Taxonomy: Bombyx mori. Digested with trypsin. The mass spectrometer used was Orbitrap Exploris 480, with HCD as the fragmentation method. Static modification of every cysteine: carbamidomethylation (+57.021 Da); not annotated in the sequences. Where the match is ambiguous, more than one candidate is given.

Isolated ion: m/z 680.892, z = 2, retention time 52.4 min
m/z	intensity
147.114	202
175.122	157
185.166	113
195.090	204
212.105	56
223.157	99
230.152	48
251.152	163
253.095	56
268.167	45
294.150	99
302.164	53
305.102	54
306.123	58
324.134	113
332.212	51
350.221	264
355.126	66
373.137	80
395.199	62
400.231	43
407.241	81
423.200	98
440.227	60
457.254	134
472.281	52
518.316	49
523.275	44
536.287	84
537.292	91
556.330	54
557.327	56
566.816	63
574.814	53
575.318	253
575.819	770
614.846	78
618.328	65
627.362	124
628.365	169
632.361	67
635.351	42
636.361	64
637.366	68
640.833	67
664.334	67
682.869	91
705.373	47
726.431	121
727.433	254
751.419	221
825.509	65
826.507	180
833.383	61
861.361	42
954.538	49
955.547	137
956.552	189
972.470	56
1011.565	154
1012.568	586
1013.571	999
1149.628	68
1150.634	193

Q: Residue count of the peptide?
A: Its length is 14 residues.

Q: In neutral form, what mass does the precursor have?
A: Evaluating 2 × (m/z − 1.00728) gives 1359.769 Da.

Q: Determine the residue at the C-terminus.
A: That is arginine (R).

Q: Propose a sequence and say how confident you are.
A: VLHGEVVAVGPGAR
Est. probability: 99%

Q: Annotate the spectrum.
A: 175.122 is y1; 185.166 is a2; 332.212 is b3-H2O; 350.221 is b3; 400.231 is y4; 407.241 is b4; 440.227 is y5-NH3; 457.254 is y5; 472.281 is b10-H2O^2; 536.287 is b5; 556.330 is y6; 574.814 is y12^2; 627.362 is y7; 635.351 is b6; 726.431 is y8; 825.509 is y9; 954.538 is y10; 1011.565 is y11